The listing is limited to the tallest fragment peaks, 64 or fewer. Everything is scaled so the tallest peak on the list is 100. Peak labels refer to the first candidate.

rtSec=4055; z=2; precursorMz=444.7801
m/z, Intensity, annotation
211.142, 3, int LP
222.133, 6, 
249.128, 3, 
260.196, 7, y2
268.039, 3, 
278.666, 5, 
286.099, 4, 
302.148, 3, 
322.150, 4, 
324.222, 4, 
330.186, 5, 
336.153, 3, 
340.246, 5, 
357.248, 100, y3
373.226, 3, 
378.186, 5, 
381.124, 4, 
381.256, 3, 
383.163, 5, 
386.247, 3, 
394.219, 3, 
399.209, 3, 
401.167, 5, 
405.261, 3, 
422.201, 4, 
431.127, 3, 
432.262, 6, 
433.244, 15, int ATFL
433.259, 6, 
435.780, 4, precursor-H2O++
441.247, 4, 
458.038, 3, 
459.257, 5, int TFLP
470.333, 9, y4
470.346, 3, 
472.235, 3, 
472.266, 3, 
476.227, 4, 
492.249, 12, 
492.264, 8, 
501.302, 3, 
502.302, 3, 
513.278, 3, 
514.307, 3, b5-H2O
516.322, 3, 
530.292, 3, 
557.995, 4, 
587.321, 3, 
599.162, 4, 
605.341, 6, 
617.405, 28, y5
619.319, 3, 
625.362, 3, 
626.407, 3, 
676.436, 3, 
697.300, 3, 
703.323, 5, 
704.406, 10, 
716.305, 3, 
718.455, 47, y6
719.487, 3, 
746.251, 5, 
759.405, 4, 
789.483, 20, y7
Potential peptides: {"VATFLPIK": "confident, 99%"}
Modified residues: none
Share of listed intensity explained: 53%
Bond coverage: 6 of 7
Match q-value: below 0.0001
From protein: Post-transcriptional regulator mkt1 (mkt1, Q9UTN2)
Position in protein: 636-643
Species: Schizosaccharomyces pombe
Observed mass: 887.546 Da
Order taken from the database: I7-K8

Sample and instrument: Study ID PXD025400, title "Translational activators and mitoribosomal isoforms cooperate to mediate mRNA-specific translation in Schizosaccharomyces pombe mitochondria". Sample: Schizosaccharomyces pombe 927. The study identifies translational activators (Cbp7, Cbp8) and partners controlling Cytb and Cox1 synthesis in fission yeast mitochondria. cMyc-tagged Cbp7, Mrh5 and Ppr4 were immunoprecipitated from mitochondrial extracts, with an untagged wild type as control, and co-purifying proteins were identified by LC-MS/MS. Conditions of this sample: material: mitochondria; extract: anti-cMyc immunoprecipitate. Enzyme used for proteolysis: trypsin. Measurements were performed with timsTOF Pro as the instrument.